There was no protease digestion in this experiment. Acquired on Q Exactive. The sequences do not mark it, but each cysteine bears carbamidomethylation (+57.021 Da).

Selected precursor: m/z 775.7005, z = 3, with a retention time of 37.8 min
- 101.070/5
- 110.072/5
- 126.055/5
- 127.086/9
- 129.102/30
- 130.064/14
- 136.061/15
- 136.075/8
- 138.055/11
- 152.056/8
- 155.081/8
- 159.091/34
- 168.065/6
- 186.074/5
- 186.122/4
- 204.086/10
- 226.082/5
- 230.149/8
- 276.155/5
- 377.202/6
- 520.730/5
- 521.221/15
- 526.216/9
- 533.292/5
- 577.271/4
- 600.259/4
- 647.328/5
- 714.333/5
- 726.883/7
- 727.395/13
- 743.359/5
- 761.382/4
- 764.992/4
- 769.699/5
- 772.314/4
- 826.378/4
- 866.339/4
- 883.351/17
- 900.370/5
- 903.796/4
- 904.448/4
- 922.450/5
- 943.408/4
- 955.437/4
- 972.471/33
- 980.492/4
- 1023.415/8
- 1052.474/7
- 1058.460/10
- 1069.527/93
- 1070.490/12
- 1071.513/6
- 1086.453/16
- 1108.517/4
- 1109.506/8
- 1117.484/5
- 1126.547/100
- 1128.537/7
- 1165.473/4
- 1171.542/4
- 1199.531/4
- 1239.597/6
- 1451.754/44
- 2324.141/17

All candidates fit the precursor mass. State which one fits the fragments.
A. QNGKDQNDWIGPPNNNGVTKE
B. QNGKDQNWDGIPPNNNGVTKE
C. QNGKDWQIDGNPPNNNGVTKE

A fits best. Matching b and y ions: 11 for A, 8 for B and 7 for C.

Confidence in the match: 99%
Ions assigned: a1 = 101.070, internal-GP-CO = 127.086, internal-GP = 155.081, immonium W = 159.091, internal-GK = 186.122, b2-NH3 = 226.082, internal-TK = 230.149, y2 = 276.155, y3 = 377.202, b5-NH3 = 526.216, y5 = 533.292, y6 = 647.328, y7-H2O = 743.359, y7 = 761.382, precursor-H2O(3+) = 769.699, b8-NH3 = 883.351, b8 = 900.370, y9-NH3 = 955.437, y9 = 972.471, a9 = 1058.460, y10 = 1069.527, b9 = 1086.453, y11-NH3 = 1109.506, y11 = 1126.547, a10 = 1171.542, b10 = 1199.531